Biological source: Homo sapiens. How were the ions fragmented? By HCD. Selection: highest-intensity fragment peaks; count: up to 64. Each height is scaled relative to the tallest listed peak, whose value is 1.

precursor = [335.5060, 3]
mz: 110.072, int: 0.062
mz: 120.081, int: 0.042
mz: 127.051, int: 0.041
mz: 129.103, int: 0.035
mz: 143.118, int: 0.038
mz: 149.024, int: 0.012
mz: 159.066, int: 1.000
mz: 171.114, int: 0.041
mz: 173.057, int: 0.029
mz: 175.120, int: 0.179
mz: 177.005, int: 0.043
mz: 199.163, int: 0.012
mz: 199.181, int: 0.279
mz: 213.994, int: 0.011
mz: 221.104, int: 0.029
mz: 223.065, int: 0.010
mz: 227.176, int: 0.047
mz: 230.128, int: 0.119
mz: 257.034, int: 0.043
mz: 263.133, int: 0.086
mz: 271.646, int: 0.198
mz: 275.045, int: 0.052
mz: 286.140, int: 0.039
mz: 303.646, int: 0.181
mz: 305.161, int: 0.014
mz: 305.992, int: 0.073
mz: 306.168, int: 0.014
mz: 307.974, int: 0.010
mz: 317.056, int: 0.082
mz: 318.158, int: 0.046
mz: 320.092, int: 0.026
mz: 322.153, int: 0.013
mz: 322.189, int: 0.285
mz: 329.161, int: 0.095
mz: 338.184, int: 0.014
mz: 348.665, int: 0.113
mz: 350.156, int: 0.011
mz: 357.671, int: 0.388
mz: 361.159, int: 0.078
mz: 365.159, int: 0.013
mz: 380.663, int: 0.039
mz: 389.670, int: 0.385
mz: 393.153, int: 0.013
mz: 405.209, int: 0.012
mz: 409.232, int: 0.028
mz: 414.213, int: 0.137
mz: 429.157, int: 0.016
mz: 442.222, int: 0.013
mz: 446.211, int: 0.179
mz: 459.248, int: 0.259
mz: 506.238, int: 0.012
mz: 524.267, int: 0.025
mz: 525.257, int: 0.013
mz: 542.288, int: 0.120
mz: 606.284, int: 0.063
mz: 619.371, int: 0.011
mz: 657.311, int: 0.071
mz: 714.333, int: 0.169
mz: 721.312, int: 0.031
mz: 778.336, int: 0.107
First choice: LLGDM[Oxidation]HFR
Conf.: 0.99
Other possibilities: none close
Modified residues: oxidation on M5; Chemical formula: C44H69N13O12S; Calculated monoisotopic mass: 1003.4909 Da; Backbone bonds with an ion: 7 of 7; Protein: RNA-binding protein FXR2 (FXR2, P51116); Measured neutral mass: 1003.496 Da
Fragment ions:
imm(H) 110.072
imm(F) 120.081
internal LG-CO 143.118
internal LG 171.114
internal GD 173.057
y1 175.120
a2 199.181
b2 227.176
y3++ 230.128
y4-CH4SO++ 271.646
internal LGD 286.140
y4++ 303.646
y2-NH3 305.161
internal GDM[Oxidation] 320.092
y2 322.189
y5-CH4SO++ 329.161
y6-CH4SO++ 357.671
y5++ 361.159
y6-H2O++ 380.663
y6++ 389.670
y7-CH4SO++ 414.213
y3-NH3 442.222
y7++ 446.211
y3 459.248
y4-CH4SO 542.288
y4 606.284
y5-CH4SO 657.311
y6-CH4SO 714.333
y5 721.312
y6 778.336